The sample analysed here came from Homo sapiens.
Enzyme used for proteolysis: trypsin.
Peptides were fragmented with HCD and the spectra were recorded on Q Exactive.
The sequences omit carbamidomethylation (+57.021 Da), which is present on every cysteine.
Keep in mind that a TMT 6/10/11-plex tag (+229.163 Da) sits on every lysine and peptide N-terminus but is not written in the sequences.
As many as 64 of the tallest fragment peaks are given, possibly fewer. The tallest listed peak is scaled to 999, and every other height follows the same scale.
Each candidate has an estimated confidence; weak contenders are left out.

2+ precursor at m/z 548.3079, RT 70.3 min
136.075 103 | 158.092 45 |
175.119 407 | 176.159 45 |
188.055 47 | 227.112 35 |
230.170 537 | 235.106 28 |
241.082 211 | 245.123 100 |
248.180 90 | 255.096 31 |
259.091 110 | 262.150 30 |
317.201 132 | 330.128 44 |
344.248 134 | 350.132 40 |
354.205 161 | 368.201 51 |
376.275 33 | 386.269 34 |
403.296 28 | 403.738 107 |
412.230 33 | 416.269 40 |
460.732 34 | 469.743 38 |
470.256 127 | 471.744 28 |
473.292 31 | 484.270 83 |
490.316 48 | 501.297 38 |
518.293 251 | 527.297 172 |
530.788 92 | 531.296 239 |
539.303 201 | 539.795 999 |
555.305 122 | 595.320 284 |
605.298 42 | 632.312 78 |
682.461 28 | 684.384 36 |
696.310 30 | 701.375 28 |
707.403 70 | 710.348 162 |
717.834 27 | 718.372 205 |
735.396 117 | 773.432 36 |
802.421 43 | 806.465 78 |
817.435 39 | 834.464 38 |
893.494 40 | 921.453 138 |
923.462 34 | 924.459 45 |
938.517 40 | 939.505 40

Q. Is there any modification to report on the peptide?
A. None to report.

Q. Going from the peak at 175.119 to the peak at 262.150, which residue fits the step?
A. gap=87.031; residue=serine (S); residue mass=87.032

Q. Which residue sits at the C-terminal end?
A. Arginine, symbol R.

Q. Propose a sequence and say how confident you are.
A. RDAYVSR
Probability: 90%
Other contenders: -

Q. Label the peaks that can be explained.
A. 539.795 [p-17^2], 230.170 [whole tag], 175.119 [y1], 595.320 [y5], 718.372 [b4-17], 539.303 [p-18^2], 710.348 [y6], 555.305 [b3-17], 735.396 [b4], 136.075 [imm. Y], 245.123 [y2-17], 484.270 [b2-17], 806.465 [a5], 707.403 [a4], 368.201 [b4^2], 158.092 [y1-17], 350.132 [internal DAY], 817.435 [b5-17], 834.464 [b5], 501.297 [b2], 386.269 [b1], 262.150 [y2], 235.106 [internal AY]

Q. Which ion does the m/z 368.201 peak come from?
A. For m/z 368.201, the assignment is b4^2: the first 4 residues (RDAY), charge 2+.

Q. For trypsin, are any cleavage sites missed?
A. Uncut after R1; total 1.

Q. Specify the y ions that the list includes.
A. y1, y2, y5 and y6.